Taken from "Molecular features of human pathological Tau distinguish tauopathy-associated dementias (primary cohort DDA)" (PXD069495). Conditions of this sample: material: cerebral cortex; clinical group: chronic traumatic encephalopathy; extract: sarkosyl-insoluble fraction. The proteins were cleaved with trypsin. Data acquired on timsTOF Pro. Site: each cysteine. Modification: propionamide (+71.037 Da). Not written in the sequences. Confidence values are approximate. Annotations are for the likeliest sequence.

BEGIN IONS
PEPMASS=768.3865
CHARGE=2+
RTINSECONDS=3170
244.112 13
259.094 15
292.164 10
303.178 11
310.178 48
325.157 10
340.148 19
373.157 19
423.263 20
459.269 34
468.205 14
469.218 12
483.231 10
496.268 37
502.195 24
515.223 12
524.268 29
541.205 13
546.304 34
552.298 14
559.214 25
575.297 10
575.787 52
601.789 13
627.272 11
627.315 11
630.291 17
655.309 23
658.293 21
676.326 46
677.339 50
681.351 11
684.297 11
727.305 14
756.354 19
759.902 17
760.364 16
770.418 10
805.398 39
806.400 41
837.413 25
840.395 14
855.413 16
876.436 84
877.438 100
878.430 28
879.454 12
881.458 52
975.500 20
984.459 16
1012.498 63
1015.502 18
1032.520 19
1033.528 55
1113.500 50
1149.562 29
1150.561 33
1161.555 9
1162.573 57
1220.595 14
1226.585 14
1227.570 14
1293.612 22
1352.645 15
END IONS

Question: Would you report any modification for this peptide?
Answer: No.

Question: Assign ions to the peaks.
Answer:
* 310.178 = y2 +YK
* 423.263 = y3 +I
* 552.298 = y4 +E
* 681.351 = y5 +E
* 881.458 = y7 +TV
* 1012.498 = y8 +M
* 1149.562 = y9 +H
* 1220.595 = y10 +A
* 676.326 = y11^2 +M
* 524.268 = b5
* 655.309 = b6 +M
* 756.354 = b7 +T
* 855.413 = b8 +V
* 984.459 = b9 +E
* 1113.500 = b10 +E
* 1226.585 = b11 +I
* 292.164 = y2-H2O
* 601.789 = y10-H2O^2
* 837.413 = b8-H2O
* 496.268 = a5
* 1150.561 = y9 iso1

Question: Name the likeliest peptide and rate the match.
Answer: AIMAHMTVEEIYK
Match probability: 0.99
Other possibilities: n/a
Further peaks fit a co-eluting peptide: GWEEGVAQMSVGQR, 2+, precursor 767.36. Ions: y2 303.178, y4 459.269, b4 502.195, b5 559.214, y6 677.339, y7 805.398, y8 876.436, y9 975.500, y10 1032.520